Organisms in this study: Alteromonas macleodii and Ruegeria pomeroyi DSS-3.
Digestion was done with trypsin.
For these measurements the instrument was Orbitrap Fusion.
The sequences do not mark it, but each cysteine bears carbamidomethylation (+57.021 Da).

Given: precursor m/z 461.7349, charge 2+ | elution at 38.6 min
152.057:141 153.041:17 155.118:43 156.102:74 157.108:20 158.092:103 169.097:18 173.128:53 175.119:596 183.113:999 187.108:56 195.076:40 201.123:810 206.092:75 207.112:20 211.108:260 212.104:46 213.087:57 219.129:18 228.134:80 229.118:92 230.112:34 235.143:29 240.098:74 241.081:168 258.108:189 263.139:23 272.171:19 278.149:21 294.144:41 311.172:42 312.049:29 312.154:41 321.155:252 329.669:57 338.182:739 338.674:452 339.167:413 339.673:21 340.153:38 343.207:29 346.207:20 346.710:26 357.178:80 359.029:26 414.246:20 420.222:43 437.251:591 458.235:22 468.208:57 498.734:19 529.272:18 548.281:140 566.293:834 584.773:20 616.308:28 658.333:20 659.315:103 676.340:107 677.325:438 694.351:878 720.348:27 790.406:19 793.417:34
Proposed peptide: EVQEVYR
Estimated confidence: firm, 99%
Mods: none
Chemical formula: C40H63N11O14
Calculated monoisotopic mass: 921.4556 Da
Mass error: -0.4 ppm
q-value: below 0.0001
Neutral mass: 921.455 Da
Order taken from the database: none
Peaks accounted for:
694.351 y5+
566.293 y4+
201.123 a2+
338.182 y2+
175.119 y1+
437.251 y3+
338.674 y5-H2O++
677.325 y5-NH3+
339.167 b3-H2O+
211.108 b2-H2O+
321.155 y2-NH3+
258.108 int QE
548.281 y4-H2O+
676.340 y5-H2O+
158.092 y1-NH3+
229.118 b2+
357.178 b3+
228.134 int VQ
240.098 int QE-H2O
468.208 b4-H2O+
420.222 y3-NH3+
340.153 b3-NH3+
793.417 y6+
230.112 int QE-CO
235.143 int VY-CO
263.139 int VY
157.108 y1-H2O+